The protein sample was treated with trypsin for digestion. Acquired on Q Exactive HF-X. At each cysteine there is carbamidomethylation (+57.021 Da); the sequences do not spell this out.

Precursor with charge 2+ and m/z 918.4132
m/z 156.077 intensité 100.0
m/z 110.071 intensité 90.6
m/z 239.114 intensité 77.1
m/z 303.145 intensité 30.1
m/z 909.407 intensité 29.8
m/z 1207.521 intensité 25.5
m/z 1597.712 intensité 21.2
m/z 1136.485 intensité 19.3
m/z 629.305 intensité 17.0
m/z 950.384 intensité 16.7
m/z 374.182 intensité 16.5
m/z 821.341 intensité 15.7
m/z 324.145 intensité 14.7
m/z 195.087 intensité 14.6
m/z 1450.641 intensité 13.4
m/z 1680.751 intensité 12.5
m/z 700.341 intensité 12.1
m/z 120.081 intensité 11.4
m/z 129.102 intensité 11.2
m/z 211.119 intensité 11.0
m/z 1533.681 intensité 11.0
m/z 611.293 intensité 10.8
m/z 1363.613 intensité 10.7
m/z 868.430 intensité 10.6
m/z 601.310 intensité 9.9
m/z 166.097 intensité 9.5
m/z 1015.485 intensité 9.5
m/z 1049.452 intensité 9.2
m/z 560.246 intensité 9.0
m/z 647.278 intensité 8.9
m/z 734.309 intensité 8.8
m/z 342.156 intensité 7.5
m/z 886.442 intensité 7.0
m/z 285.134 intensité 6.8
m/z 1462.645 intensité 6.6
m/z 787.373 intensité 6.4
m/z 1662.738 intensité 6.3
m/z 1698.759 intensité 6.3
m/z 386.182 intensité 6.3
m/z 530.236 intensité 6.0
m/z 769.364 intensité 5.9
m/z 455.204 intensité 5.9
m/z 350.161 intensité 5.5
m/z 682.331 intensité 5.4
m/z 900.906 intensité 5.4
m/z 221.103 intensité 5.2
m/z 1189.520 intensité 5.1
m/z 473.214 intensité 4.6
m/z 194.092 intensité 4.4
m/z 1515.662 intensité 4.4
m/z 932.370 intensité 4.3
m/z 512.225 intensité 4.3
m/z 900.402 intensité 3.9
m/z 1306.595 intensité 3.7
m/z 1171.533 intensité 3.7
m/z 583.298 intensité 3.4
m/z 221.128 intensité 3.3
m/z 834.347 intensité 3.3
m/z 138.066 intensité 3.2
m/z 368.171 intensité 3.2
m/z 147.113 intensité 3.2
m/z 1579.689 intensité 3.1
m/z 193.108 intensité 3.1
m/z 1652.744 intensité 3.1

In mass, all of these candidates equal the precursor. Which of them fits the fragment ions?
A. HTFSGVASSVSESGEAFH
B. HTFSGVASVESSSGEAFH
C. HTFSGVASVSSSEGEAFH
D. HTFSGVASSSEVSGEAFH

Which one? B, HTFSGVASVESSSGEAFH. Matched b and y ions by option: 23 for A, 28 for B, 24 for C and 23 for D.

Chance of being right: 99%
What each peak is:
156.077,y1+ +H
303.145,y2+ +F
374.182,y3+ +A
560.246,y5+ +GE
647.278,y6+ +S
734.309,y7+ +S
821.341,y8+ +S
950.384,y9+ +E
1049.452,y10+ +V
1136.485,y11+ +S
1207.521,y12+ +A
1306.595,y13+ +V
1363.613,y14+ +G
1450.641,y15+ +S
1597.712,y16+ +F
1698.759,y17+ +T
239.114,b2+ +HT
386.182,b3+ +F
473.214,b4+ +S
530.236,b5+ +G
629.305,b6+ +V
700.341,b7+ +A
787.373,b8+ +S
886.442,b9+ +V
1015.485,b10+ +E
1462.645,b15+
1533.681,b16+ +A
1680.751,b17+ +F
138.066,y1-H2O+
285.134,y2-H2O+
932.370,y9-H2O+
1189.520,y12-H2O+
1579.689,y16-H2O+
221.103,b2-H2O+
368.171,b3-H2O+
455.204,b4-H2O+
512.225,b5-H2O+
611.293,b6-H2O+
682.331,b7-H2O+
769.364,b8-H2O+
868.430,b9-H2O+
1171.533,b12-H2O+
1515.662,b16-H2O+
1662.738,b17-H2O+
211.119,a2+
601.310,a6+
1652.744,a17+
909.407,parent-H2O++
110.071,immonium H
120.081,immonium F